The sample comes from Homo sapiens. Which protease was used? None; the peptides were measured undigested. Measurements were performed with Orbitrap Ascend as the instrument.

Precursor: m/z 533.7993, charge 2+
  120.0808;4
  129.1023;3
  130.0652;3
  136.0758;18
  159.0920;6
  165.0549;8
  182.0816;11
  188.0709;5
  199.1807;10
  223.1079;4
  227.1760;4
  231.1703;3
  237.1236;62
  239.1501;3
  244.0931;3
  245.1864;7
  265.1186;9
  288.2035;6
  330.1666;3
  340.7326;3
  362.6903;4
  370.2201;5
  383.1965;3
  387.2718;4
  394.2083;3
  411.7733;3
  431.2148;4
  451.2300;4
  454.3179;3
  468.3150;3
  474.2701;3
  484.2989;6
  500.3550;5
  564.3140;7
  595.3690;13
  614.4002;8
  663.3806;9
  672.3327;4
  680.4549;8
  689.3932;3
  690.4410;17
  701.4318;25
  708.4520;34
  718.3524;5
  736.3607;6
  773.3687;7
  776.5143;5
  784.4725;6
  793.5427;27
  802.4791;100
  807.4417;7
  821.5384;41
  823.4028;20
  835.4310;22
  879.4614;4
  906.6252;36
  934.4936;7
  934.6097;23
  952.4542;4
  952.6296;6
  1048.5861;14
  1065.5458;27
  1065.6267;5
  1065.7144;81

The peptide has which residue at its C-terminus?
That is leucine or isoleucine (L/I).

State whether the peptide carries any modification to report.
None to report.

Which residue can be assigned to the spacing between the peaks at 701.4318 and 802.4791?
The difference is 101.0473, which corresponds to threonine (T), residue mass 101.0477.

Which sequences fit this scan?
TYTSNLVRL
Match confidence: 99%

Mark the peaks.
802.4791: y7
237.1236: a2
701.4318: y6
136.0758: imm. Y
265.1186: b2
614.4002: y5
288.2035: y2
784.4725: y7-H2O
500.3550: y4
387.2718: y3
474.2701: y8-H2O++

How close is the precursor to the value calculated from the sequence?
With a calculated m/z of 533.7982, the error comes to +2.0 ppm.

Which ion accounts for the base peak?
Identity of m/z 802.4791: y7 - the last 7 residues (TSNLVRL), charge 1+.

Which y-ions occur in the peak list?
y2, y3, y4, y5, y6 and y7.

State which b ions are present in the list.
b2.